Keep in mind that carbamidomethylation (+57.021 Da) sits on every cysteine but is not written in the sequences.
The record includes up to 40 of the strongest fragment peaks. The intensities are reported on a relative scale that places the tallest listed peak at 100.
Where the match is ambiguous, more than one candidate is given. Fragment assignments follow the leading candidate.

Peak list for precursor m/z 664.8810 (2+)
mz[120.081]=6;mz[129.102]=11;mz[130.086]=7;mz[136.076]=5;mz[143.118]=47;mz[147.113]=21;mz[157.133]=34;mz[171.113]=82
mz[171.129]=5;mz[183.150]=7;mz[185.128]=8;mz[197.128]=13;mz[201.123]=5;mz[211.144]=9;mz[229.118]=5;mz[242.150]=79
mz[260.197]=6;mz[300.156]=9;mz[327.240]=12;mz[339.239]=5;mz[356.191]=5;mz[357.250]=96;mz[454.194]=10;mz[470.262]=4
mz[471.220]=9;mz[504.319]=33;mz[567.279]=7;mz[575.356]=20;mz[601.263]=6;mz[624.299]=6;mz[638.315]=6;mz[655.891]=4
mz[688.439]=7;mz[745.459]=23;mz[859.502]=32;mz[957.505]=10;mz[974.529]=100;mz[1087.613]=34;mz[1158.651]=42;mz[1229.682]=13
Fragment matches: 147.113 -> y1 +K, 260.197 -> y2 +L, 357.250 -> y3 +P, 504.319 -> y4 +F, 575.356 -> y5 +A, 688.439 -> y6 +L, 745.459 -> y7 +G, 859.502 -> y8 +N, 974.529 -> y9 +D, 1087.613 -> y10 +I, 1158.651 -> y11 +A, 1229.682 -> y12 +A, 171.113 -> b2 +VA, 242.150 -> b3 +A, 470.262 -> b5 +ID, 129.102 -> y1-H2O, 130.086 -> y1-NH3, 339.239 -> y3-H2O, 957.505 -> y9-NH3, 567.279 -> b6-NH3, 624.299 -> b7-NH3, 143.118 -> a2, 157.133 -> int. AI-CO, 183.150 -> int. PL-CO, 185.128 -> int. AI, 201.123 -> int. ID-CO, 211.144 -> int. PL, 229.118 -> int. ID, 300.156 -> int. AID, 356.191 -> int. NGLA, 120.081 -> Imm-F
Likeliest peptide: VAAIDNGLAFPLK (very high, 99%)
Mods: none; Formula: C62H101N15O17; Cleavages seen: 12 of 12; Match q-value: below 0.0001; Source protein: Phosphatidylinositol 4-kinase type 2-alpha (PI4K2A, Q9BTU6); Residues: 342-354; Species: Homo sapiens; Observed mass: 1327.747 Da; Residues the ladder does not order: none

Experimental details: Sample species: Homo sapiens. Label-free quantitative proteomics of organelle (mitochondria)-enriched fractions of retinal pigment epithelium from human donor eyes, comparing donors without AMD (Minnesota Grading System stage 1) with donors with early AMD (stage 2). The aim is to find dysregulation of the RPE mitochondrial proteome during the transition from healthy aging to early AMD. Sample conditions: material: retinal pigment epithelium, organelle-enriched fraction; clinical group: no AMD (Minnesota Grading System stage 1). Digested with trypsin. Instrument for these spectra: Orbitrap Fusion Lumos.